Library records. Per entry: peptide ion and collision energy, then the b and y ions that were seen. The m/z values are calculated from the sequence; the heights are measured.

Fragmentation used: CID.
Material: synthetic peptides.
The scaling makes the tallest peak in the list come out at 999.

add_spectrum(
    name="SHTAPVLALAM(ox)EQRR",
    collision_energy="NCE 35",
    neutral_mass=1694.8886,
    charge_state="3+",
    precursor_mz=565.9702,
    mass_to_charge=[1237.6245, 961.5466, 919.4778, 890.5094, 777.4254, 761.3958, 736.4061, 735.3566, 706.3882, 685.8823, 683.3452, 650.3637, 619.3159, 601.8373, 593.3042, 588.3212, 495.7611, 494.2358, 481.2769, 460.2426, 459.2786, 445.7584, 397.1830, 389.2163, 368.1819, 326.1459, 297.1557, 230.1430, 225.0982, 199.0951, 175.1190, 166.1137],
    rel=[1, 1, 1, 2, 4, 14, 999, 13, 6, 475, 3, 139, 6, 1, 1, 3, 6, 2, 7, 6, 3, 4, 9, 5, 5, 38, 1, 10, 149, 2, 2, 3],
    assignment=["b12", "b10", "y7", "b9", "b8", "b14²⁺", "y13²⁺", "y5", "b7", "y12²⁺", "b13²⁺", "y11²⁺", "b12²⁺", "y10²⁺", "b6", "y4", "y8²⁺", "b5", "b10²⁺", "y7²⁺", "y3", "b9²⁺", "b4", "b8²⁺", "y5²⁺", "b3", "b6²⁺", "y3²⁺", "b2", "b4²⁺", "y1", "y2²⁺"]
)

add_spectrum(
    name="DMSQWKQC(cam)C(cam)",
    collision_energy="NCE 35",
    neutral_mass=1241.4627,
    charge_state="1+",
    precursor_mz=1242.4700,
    mass_to_charge=[1127.4431, 1064.4288, 996.4026, 909.3705, 904.3982, 781.3120, 776.3396, 648.2446, 595.2327, 467.1377, 462.1653],
    rel=[774, 626, 304, 70, 999, 481, 92, 552, 447, 49, 47],
    assignment=["y8", "b8", "y7", "y6", "b7", "y5", "b6", "b5", "y4", "y3", "b4"]
)

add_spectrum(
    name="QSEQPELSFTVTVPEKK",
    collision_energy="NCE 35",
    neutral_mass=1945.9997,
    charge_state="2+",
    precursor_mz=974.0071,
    mass_to_charge=[1800.9014, 1731.9164, 1672.8065, 1602.8738, 1543.7639, 1474.8152, 1446.7111, 1377.7625, 1347.6427, 1248.7198, 1246.5950, 1147.5266, 1135.6357, 1048.6038, 1046.4789, 909.9778, 901.5353, 900.9543, 899.4105, 866.4618, 812.3785, 801.9405, 800.4876, 737.9112, 701.4192, 699.2944, 689.3848, 624.8635, 600.3715, 570.2518, 568.3215, 501.3031, 473.1991, 451.2713, 404.2504, 345.1405, 275.2078],
    rel=[5, 11, 28, 50, 1, 622, 112, 43, 21, 138, 49, 17, 340, 128, 20, 60, 234, 65, 61, 99, 31, 100, 112, 372, 279, 46, 8, 14, 121, 11, 9, 999, 40, 8, 7, 23, 35],
    assignment=["b16", "y15", "b15", "y14", "b14", "y13", "b13", "y12", "b12", "y11", "b11", "b10", "y10", "y9", "b9", "y16²⁺", "y8", "b16²⁺", "b8", "y15²⁺", "b7", "y14²⁺", "y7", "y13²⁺", "y6", "b6", "y12²⁺", "y11²⁺", "y5", "b5", "y10²⁺", "y4", "b4", "y8²⁺", "y3", "b3", "y2"]
)

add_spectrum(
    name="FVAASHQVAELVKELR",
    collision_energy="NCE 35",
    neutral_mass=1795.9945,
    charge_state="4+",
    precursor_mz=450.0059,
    mass_to_charge=[1252.6685, 1184.6997, 1153.6000, 1040.5160, 957.5728, 911.4734, 886.5356, 825.4703, 757.4930, 755.4066, 741.3679, 740.4175, 704.8990, 690.8853, 661.3830, 644.4090, 626.8379, 613.3093, 592.8535, 577.3036, 550.6493, 545.3406, 541.6349, 528.8242, 520.7616, 493.9474, 479.2900, 476.2504, 470.2684, 460.9260, 456.2403, 441.2578, 420.7218, 417.2456, 395.5714, 389.2183, 379.2502, 371.1876, 322.7081, 319.8624, 318.1812, 307.1583, 296.1834, 288.2030, 273.1739, 253.1692, 247.1441, 209.1264, 175.1190],
    rel=[1, 1, 2, 1, 1, 2, 1, 1, 1, 1, 7, 8, 41, 1, 9, 7, 4, 10, 88, 5, 582, 51, 8, 63, 16, 639, 24, 5, 225, 2, 2, 119, 11, 23, 24, 26, 79, 19, 20, 1, 59, 36, 2, 109, 11, 1, 999, 2, 5],
    assignment=["b12", "y10", "b11", "b10", "y8", "b9", "y7", "y15²⁺", "y6", "b14²⁺", "b7", "y13²⁺", "y12²⁺", "b13²⁺", "y11²⁺", "y5", "b12²⁺", "b6", "y10²⁺", "b11²⁺", "y15³⁺", "y4", "b15³⁺", "y9²⁺", "b10²⁺", "y13³⁺", "y8²⁺", "b5", "y12³⁺", "b13³⁺", "b9²⁺", "y11³⁺", "b8²⁺", "y3", "y10³⁺", "b4", "y6²⁺", "b7²⁺", "y5²⁺", "y8³⁺", "b3", "b6²⁺", "y7³⁺", "y2", "y4²⁺", "y6³⁺", "b2", "y3²⁺", "y1"]
)

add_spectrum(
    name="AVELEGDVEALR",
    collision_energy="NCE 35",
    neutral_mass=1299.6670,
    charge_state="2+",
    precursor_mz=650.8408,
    mass_to_charge=[1229.6372, 1130.5688, 1126.5626, 1013.4786, 1001.5262, 942.4415, 888.4421, 813.3989, 759.3995, 714.3304, 702.3781, 615.3223, 599.3035, 587.3511, 542.2820, 488.2827, 444.7247, 413.2395, 380.2034, 359.2401, 351.6927, 300.1554, 288.2030],
    rel=[1, 151, 120, 78, 305, 122, 587, 169, 999, 73, 152, 23, 62, 145, 355, 309, 20, 144, 2, 176, 1, 154, 79],
    assignment=["y11", "y10", "b11", "b10", "y9", "b9", "y8", "b8", "y7", "b7", "y6", "y11²⁺", "b6", "y5", "b5", "y4", "y8²⁺", "b4", "y7²⁺", "y3", "y6²⁺", "b3", "y2"]
)

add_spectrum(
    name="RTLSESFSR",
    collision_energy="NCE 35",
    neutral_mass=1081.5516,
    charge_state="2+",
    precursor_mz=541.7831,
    mass_to_charge=[926.4578, 908.4472, 825.4101, 821.4152, 712.3260, 674.3468, 625.2940, 587.3148, 496.2514, 463.7325, 458.2722, 454.7273, 413.2087, 411.2112, 409.2194, 371.2401, 337.6770, 313.1506, 294.1610, 262.1510, 258.1561, 175.1190],
    rel=[734, 559, 326, 433, 200, 245, 66, 741, 999, 4, 77, 50, 14, 11, 44, 53, 7, 4, 16, 46, 31, 189],
    assignment=["y8", "b8", "y7", "b7", "y6", "b6", "y5", "b5", "y4", "y8²⁺", "b4", "b8²⁺", "y7²⁺", "b7²⁺", "y3", "b3", "b6²⁺", "y5²⁺", "b5²⁺", "y2", "b2", "y1"]
)

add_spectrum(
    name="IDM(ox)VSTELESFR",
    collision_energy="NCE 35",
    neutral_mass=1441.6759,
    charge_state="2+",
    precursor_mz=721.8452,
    mass_to_charge=[1329.5991, 1268.5715, 1214.5721, 1121.5031, 1067.5367, 1034.4711, 968.4683, 905.4285, 881.4363, 792.3444, 780.3887, 665.3032, 663.3018, 651.3461, 607.7897, 562.2542, 538.2620, 534.2720, 484.7378, 475.2221, 441.2218, 409.2194, 376.1537, 322.1874, 229.1183],
    rel=[19, 30, 39, 64, 309, 227, 999, 152, 364, 159, 264, 69, 72, 305, 327, 107, 346, 20, 2, 280, 4, 389, 251, 96, 13],
    assignment=["y11", "b11", "y10", "b10", "y9", "b9", "y8", "b8", "y7", "b7", "y6", "y11²⁺", "b6", "y5", "y10²⁺", "b5", "y4", "y9²⁺", "y8²⁺", "b4", "y7²⁺", "y3", "b3", "y2", "b2"]
)

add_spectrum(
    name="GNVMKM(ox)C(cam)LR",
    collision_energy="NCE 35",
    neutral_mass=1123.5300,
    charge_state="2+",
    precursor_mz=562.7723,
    mass_to_charge=[953.4729, 950.4257, 854.4045, 837.3416, 723.3640, 677.3109, 595.2690, 534.2615, 477.2401, 448.2337, 427.7059, 419.1744, 402.1806, 362.1856, 339.1591, 298.1382, 288.2030, 271.1401, 175.1190, 172.0717],
    rel=[95, 213, 792, 101, 939, 111, 999, 619, 808, 340, 603, 19, 206, 126, 16, 12, 87, 531, 126, 191],
    assignment=["y7", "b8", "y6", "b7", "y5", "b6", "y4", "y8²⁺", "y7²⁺", "y3", "y6²⁺", "b7²⁺", "b4", "y5²⁺", "b6²⁺", "y4²⁺", "y2", "b3", "y1", "b2"]
)

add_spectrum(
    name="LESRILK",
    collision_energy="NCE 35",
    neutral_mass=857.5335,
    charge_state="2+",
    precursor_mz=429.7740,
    mass_to_charge=[745.4567, 712.4352, 616.4141, 599.3511, 529.3820, 486.2671, 373.2809, 373.2320, 356.7213, 330.1660, 308.7107, 300.1792, 265.1947, 260.1969, 243.1339, 147.1128],
    rel=[184, 999, 994, 285, 35, 67, 219, 219, 29, 12, 606, 36, 1, 66, 242, 168],
    assignment=["y6", "b6", "y5", "b5", "y4", "b4", "y3", "y6²⁺", "b6²⁺", "b3", "y5²⁺", "b5²⁺", "y4²⁺", "y2", "b2", "y1"]
)

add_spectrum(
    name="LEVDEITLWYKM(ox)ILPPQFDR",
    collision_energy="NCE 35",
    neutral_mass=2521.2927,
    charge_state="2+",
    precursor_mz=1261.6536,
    mass_to_charge=[1958.0343, 1937.0354, 1860.9816, 1823.9513, 1763.9288, 1722.9036, 1650.8447, 1609.8196, 1537.7607, 1423.7402, 1390.7253, 1262.6304, 1205.1116, 1174.5978, 1140.5903, 1132.5819, 1099.5670, 1091.0560, 1043.5500, 985.5466, 979.5208, 969.0213, 913.4877, 912.4793, 882.4681, 872.4625, 861.9554, 805.4134, 800.4036, 769.3840, 759.3784, 712.3738, 699.3560, 662.3256, 630.8421, 586.2719, 565.2729, 457.2293, 437.2143],
    rel=[1, 6, 6, 56, 279, 43, 75, 186, 28, 180, 15, 19, 2, 5, 27, 124, 80, 8, 3, 90, 1, 43, 39, 20, 2, 194, 4, 6, 26, 3, 999, 2, 49, 48, 2, 28, 8, 11, 12],
    assignment=["b16", "y15", "b15", "y14", "b14", "y13", "b13", "y12", "b12", "y11", "b11", "b10", "y19²⁺", "b19²⁺", "y18²⁺", "y9", "b9", "y17²⁺", "b17²⁺", "y8", "b16²⁺", "y15²⁺", "b8", "y14²⁺", "b14²⁺", "y7", "y13²⁺", "y12²⁺", "b7", "b12²⁺", "y6", "y11²⁺", "b6", "y5", "y10²⁺", "b5", "y4", "b4", "y3"]
)

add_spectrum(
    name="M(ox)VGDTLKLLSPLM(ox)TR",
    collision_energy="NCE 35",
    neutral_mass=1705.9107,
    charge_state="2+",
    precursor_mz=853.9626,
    mass_to_charge=[1559.8826, 1532.8063, 1460.8141, 1431.7585, 1403.7926, 1288.7657, 1284.7231, 1187.7180, 1171.6392, 1074.6340, 1074.5863, 987.5543, 946.5390, 874.4703, 833.4550, 780.4449, 766.9068, 761.3862, 730.9107, 720.3709, 716.3829, 702.4000, 644.8865, 633.3389, 633.2913, 594.3627, 586.3232, 537.8206, 537.7968, 536.2861, 520.2072, 494.2808, 423.2020, 419.1595, 417.2311, 381.1967, 304.1326, 276.1666, 247.1111],
    rel=[12, 21, 65, 30, 10, 221, 35, 141, 16, 766, 766, 536, 897, 251, 818, 51, 39, 153, 165, 999, 34, 79, 120, 755, 755, 34, 23, 41, 41, 23, 70, 20, 39, 128, 11, 15, 16, 20, 11],
    assignment=["y14", "b14", "y13", "b13", "y12", "y11", "b12", "y10", "b11", "y9", "b10", "b9", "y8", "b8", "y7", "y14²⁺", "b14²⁺", "b7", "y13²⁺", "y6", "b13²⁺", "y12²⁺", "y11²⁺", "y5", "b6", "y10²⁺", "b11²⁺", "y9²⁺", "b10²⁺", "y4", "b5", "b9²⁺", "y3", "b4", "y7²⁺", "b7²⁺", "b3", "y2", "b2"]
)

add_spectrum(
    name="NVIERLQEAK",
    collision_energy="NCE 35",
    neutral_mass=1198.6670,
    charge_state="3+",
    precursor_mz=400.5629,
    mass_to_charge=[873.4789, 853.4890, 744.4363, 725.4304, 612.3464, 588.3351, 543.3193, 527.2880, 493.7851, 475.2511, 456.2453, 437.2431, 427.2481, 372.7218, 363.2189, 347.1925, 327.2027, 306.6768, 294.6712, 238.1292, 218.1499, 214.1186, 174.0999, 147.1128],
    rel=[1, 1, 1, 1, 2, 4, 22, 6, 999, 5, 1, 62, 1, 11, 3, 3, 13, 1, 1, 1, 15, 92, 1, 2],
    assignment=["y7", "b7", "y6", "b6", "b5", "y5", "y9²⁺", "b9²⁺", "y8²⁺", "y4", "b4", "y7²⁺", "b7²⁺", "y6²⁺", "b6²⁺", "y3", "b3", "b5²⁺", "y5²⁺", "y4²⁺", "y2", "b2", "y3²⁺", "y1"]
)

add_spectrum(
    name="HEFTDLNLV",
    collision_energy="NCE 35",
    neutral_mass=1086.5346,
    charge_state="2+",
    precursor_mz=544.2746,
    mass_to_charge=[970.4629, 950.4829, 857.3788, 821.4404, 743.3359, 674.3719, 630.2518, 573.3243, 515.2249, 485.7351, 458.2973, 429.1931, 414.1772, 372.1716, 345.2133, 267.1088, 258.1161, 231.1703],
    rel=[45, 1, 228, 1, 37, 1, 16, 2, 8, 999, 6, 70, 7, 9, 10, 2, 1, 21],
    assignment=["b8", "y8", "b7", "y7", "b6", "y6", "b5", "y5", "b4", "b8²⁺", "y4", "b7²⁺", "b3", "b6²⁺", "y3", "b2", "b4²⁺", "y2"]
)

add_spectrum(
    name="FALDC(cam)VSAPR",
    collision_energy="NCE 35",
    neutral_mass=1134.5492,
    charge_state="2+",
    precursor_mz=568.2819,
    mass_to_charge=[988.4880, 961.4448, 917.4509, 864.3920, 804.3669, 793.3549, 706.3229, 689.3399, 607.2545, 529.3093, 494.7477, 459.2291, 447.2238, 430.2408, 402.6871, 345.1736, 343.2088, 332.1969, 272.1717, 265.1583, 219.1128, 175.1190],
    rel=[69, 31, 794, 287, 989, 275, 377, 625, 116, 353, 91, 655, 260, 999, 13, 75, 537, 128, 511, 1, 347, 44],
    assignment=["y9", "b9", "y8", "b8", "y7", "b7", "b6", "y6", "b5", "y5", "y9²⁺", "y8²⁺", "b4", "y4", "y7²⁺", "y6²⁺", "y3", "b3", "y2", "y5²⁺", "b2", "y1"]
)